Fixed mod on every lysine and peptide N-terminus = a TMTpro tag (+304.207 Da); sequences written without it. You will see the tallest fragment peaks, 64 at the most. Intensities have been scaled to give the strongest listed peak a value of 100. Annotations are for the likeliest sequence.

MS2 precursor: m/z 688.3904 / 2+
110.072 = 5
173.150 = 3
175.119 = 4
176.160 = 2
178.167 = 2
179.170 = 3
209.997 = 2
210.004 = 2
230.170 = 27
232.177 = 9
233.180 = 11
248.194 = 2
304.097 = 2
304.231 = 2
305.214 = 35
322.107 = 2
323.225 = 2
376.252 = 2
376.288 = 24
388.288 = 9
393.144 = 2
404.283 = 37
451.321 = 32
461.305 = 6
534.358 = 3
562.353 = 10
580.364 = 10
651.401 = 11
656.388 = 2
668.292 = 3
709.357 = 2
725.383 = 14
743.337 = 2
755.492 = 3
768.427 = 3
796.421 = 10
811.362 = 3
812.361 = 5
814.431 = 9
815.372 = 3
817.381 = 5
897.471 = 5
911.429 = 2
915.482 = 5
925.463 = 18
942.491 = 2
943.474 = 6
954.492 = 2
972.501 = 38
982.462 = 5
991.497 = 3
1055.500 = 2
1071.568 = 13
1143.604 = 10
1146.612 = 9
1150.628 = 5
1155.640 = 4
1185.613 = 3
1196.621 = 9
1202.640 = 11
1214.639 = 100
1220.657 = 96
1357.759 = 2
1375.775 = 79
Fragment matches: 451.321 y1, 580.364 y2, 651.401 y3, 814.431 y4, 915.482 y5, 972.501 y6, 404.283 b1, 461.305 b2, 562.353 b3, 725.383 b4, 796.421 b5, 925.463 b6, 897.471 y5-H2O, 954.492 y6-H2O, 376.288 a1, 534.358 a3, 768.427 a5, 1375.775 prec, 304.097 internal-GTM(+31.99)-H2O, 322.107 internal-GTM(+31.99), 393.144 internal-GTM(+31.99)A, 305.214 intact tag
Putative peptide: VGTM(+31.99)AEK
Estimated probability: 90%
Modified residues: dioxidation on M4 | Molecular formula: C46[13C]14H104N10[15N]4O19S | Calculated monoisotopic mass: 1374.7674 Da | Matched intensity: 47% | Backbone bonds with an ion: 6 of 6 | Precursor neutral mass: 1374.766 Da

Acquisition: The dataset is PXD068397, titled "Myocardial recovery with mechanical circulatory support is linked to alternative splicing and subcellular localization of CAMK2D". The sample material stems from Homo sapiens. Proteins were subjected to digestion with trypsin. Instrument | Q Exactive HF-X. Note that fragments of known charge are reported as if singly charged.